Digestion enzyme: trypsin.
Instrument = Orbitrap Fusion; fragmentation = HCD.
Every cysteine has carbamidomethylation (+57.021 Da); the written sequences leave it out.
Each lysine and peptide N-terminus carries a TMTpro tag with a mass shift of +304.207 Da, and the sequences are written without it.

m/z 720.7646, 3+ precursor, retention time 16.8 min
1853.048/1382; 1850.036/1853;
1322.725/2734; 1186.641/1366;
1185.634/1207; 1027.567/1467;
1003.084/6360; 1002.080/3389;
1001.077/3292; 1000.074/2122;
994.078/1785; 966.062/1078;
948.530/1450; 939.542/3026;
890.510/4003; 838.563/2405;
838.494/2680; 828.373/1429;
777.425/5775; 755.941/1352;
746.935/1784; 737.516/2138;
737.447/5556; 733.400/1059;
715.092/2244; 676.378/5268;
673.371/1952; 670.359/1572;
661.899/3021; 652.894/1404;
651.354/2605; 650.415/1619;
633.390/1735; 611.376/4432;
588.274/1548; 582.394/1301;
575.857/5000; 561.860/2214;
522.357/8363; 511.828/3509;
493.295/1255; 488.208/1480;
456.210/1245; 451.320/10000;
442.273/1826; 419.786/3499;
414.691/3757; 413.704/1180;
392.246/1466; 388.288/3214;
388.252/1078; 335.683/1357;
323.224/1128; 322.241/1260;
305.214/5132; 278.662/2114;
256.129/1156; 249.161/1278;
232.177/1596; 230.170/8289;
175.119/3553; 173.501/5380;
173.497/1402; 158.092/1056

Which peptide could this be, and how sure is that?
KTPSQATTSQAK, almost certain

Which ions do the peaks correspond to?
y1 at 451.320, y2 at 522.357, y3 at 650.415, y4 at 737.447, y5 at 838.494, y6 at 939.542, y10 at 1322.725, b1 at 737.516, b2 at 838.563, b2^2 at 419.786, b4^2 at 511.828, b5^2 at 575.857, b6^2 at 611.376, b7^2 at 661.899, b9^2 at 755.941, y3-17 at 633.390, b7-18^2 at 652.894, b9-18^2 at 746.935, precursor-17^3 at 715.092, cleaved tag at 305.214
Likely also present: HNNCM(+15.99)ASHLTPAVYAR, charge 3, m/z 721.36; its peaks: y1 at 175.119, b3 at 670.359, y6 at 676.378, y7 at 777.425, y8 at 890.510, y9 at 1027.567, y11 at 1185.634